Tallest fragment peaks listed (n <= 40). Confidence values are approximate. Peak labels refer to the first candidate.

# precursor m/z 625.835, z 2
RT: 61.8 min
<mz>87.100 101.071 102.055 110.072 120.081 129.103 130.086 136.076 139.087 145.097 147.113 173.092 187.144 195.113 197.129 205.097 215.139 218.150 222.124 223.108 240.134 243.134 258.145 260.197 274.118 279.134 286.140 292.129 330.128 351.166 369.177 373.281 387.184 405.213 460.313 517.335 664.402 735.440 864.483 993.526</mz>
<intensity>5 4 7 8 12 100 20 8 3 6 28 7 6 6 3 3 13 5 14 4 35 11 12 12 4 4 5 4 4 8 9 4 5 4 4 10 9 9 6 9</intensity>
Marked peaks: 147.113 y1 +K; 260.197 y2 +I; 373.281 y3 +L; 460.313 y4 +S; 517.335 y5 +G; 664.402 y6 +F; 735.440 y7 +A; 864.483 y8 +E; 993.526 y9 +E; 258.145 b2 +EK; 387.184 b3 +E; 129.103 y1-H2O; 130.086 y1-NH3; 240.134 b2-H2O; 369.177 b3-H2O; 102.055 a1; 205.097 internal FG; 274.118 internal FGS-H2O; 292.129 internal FGS; 330.128 internal EEA; 405.213 internal FGSL; 120.081 immonium F
Plausible peptides:
1) EKEEAFGSLIK: 99%
PTMs: none
Chemical formula: C56H91N13O19
Monoisotopic mass: 1249.6554 Da
Share of listed intensity explained: 72%
Order not fixed by the main ion series: E1-K2

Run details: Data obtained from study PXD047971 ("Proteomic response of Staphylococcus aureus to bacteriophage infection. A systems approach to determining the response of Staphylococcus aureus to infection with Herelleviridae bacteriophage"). The sample was prepared from Staphylococcus aureus. Sample conditions: strain: SA191REV (sequence type 239); material: cells; medium: LB. Digestion enzyme: trypsin. Acquisition instrument: Q Exactive HF.